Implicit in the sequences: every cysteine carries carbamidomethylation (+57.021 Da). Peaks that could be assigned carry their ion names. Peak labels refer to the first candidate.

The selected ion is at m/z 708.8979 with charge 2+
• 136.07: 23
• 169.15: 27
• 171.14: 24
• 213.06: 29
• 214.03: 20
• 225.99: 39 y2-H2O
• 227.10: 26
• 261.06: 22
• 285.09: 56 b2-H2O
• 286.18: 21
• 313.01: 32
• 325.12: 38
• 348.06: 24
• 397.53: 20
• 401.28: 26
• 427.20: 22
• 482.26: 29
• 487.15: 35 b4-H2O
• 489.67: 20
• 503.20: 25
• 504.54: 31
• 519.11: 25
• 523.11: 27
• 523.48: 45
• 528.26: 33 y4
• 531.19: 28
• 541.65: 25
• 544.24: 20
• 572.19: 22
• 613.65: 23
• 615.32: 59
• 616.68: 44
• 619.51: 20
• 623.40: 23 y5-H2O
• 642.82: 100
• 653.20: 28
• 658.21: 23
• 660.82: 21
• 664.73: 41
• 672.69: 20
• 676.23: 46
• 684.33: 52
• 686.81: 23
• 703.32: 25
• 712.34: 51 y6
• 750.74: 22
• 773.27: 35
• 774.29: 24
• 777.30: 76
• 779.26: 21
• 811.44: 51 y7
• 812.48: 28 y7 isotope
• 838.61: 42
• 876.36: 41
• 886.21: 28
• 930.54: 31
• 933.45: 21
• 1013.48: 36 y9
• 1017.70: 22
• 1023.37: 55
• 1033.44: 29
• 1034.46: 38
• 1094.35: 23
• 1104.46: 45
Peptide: [Acetyl]-M[Oxidation]ITTTVALQRPK
Chance of being right: 90%
Mods: acetylation on the N-terminus and oxidation on M1
Calculated monoisotopic mass: 1415.7806 Da
Precursor mass error: +0.4 ppm
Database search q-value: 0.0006
Protein match: OpcA protein (Tery_4316, Q10WR3)
Location: 1-12
Measured neutral mass: 1415.781 Da
Order taken from the database: M1-T3, A7-L8, Q9-K12

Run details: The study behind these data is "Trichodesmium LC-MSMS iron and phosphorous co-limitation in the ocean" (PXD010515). Species of origin: Trichodesmium erythraeum IMS101. Sample conditions: strain: IMS101. The proteins underwent trypsin digestion. Data were collected on Orbitrap Fusion. Fragment masses are of low resolution, good to about 0.5 m/z.